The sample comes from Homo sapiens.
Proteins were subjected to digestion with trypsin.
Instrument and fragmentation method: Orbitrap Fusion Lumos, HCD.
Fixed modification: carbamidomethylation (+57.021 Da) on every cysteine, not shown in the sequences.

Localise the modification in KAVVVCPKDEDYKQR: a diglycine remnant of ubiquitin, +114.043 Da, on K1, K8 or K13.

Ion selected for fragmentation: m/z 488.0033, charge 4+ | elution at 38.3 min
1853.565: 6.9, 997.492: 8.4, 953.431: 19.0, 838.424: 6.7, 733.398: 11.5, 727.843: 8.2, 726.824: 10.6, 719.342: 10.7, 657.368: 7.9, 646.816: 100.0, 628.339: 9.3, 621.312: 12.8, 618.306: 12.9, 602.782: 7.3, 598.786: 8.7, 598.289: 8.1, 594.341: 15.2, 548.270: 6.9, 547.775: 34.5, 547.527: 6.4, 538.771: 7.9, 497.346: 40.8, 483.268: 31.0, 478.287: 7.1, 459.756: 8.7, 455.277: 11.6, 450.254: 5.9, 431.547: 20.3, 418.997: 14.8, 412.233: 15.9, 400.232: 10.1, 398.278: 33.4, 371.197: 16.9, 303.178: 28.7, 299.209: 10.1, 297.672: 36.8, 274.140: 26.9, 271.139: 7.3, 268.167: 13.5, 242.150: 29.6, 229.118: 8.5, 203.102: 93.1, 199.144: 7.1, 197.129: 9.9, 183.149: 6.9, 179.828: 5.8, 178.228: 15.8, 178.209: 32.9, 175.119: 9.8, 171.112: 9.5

The modification lies on K8, hence KAVVVCPK(+114.04)DEDYKQR. Checked against y4^2 at 297.672, b9^3 at 371.197 and y7 at 953.431: K8 fits, no fit for K13. Evidence: b4 at 398.278, b5 at 497.346 and y9^2 at 646.816. Fits K8. Does not fit K1.

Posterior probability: 99%
Ion assignments:
171.112 AV internal
175.119 y1
199.144 VV internal
297.672 y4^2
299.209 b3
303.178 y2
371.197 b9^3
398.278 b4
431.547 y9^3
497.346 b5
594.341 y4
598.289 y8^2
598.786 y8^2 iso1
646.816 y9^2
657.368 b6
726.824 y10^2
953.431 y7